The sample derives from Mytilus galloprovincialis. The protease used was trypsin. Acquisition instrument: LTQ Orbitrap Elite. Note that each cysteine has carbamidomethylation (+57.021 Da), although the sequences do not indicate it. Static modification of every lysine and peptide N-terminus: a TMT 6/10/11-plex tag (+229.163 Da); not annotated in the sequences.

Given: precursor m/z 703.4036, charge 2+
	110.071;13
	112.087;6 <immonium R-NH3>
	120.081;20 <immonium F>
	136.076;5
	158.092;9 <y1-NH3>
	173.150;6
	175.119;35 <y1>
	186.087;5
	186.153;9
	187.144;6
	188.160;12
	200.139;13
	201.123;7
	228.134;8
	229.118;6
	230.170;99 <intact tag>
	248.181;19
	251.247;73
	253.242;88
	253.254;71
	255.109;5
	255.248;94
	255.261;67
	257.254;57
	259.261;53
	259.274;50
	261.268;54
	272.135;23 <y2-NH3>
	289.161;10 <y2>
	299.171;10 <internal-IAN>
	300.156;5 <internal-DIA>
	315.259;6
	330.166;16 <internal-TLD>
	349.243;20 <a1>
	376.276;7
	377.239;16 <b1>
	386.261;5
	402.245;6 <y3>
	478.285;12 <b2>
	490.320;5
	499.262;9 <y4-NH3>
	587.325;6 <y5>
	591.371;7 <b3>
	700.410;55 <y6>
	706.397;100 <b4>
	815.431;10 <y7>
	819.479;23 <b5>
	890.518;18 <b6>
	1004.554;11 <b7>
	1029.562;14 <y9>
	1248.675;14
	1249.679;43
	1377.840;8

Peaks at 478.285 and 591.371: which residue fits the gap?
Subtraction gives 113.086, which matches the residue mass of leucine or isoleucine (L/I) (113.084).

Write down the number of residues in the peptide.
10 residues in total.

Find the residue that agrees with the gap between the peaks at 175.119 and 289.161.
The gap is 114.042, which matches asparagine (N), residue mass 114.043.

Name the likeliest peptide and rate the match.
FTLDIANLNR
Match confidence: firm, 99%

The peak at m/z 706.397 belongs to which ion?
m/z 706.397 is identified as b4, representing the first 4 residues (FTLD), charge 1+.